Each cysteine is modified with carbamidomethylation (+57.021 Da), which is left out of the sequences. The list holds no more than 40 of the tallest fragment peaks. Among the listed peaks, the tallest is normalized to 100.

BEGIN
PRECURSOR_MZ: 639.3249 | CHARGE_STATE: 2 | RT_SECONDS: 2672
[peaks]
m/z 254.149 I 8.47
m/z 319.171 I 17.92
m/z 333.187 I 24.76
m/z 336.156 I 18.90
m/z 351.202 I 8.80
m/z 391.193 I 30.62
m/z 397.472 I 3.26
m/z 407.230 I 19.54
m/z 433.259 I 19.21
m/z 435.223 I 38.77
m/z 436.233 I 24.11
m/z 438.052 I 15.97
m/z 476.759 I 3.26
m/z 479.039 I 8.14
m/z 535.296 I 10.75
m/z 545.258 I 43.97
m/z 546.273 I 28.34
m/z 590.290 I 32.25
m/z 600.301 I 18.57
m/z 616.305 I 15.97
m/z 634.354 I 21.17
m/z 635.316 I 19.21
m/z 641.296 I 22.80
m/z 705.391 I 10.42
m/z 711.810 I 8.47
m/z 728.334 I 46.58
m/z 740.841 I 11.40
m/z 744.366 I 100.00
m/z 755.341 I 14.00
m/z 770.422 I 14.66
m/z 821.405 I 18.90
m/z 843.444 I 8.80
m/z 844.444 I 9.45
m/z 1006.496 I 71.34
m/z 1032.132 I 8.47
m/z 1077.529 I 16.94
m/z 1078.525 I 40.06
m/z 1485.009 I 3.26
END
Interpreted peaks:
b3-H2O: 254.149
y3: 333.187
internal-TAY: 336.156
a4: 407.230
b4: 435.223
y6: 616.305
y7: 744.366
y9: 1006.496
y10: 1077.529
Suggested sequence: VTAYVQAPDGTR
Posterior probability: 99%
Formula: C55H88N16O19
Monoisotopic mass: 1276.6412 Da
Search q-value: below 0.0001
Source protein: Plasma membrane ATPase 1 (pma1, P09627)
Protein positions: 456-467

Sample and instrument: Sample organism: Schizosaccharomyces pombe 927. The study identifies translational activators (Cbp7, Cbp8) and partners controlling Cytb and Cox1 synthesis in fission yeast mitochondria. cMyc-tagged Cbp7, Mrh5 and Ppr4 were immunoprecipitated from mitochondrial extracts, with an untagged wild type as control, and co-purifying proteins were identified by LC-MS/MS. Conditions of this sample: material: mitochondria; extract: anti-cMyc immunoprecipitate. Cleavage enzyme: trypsin. Spectrometer: timsTOF Pro.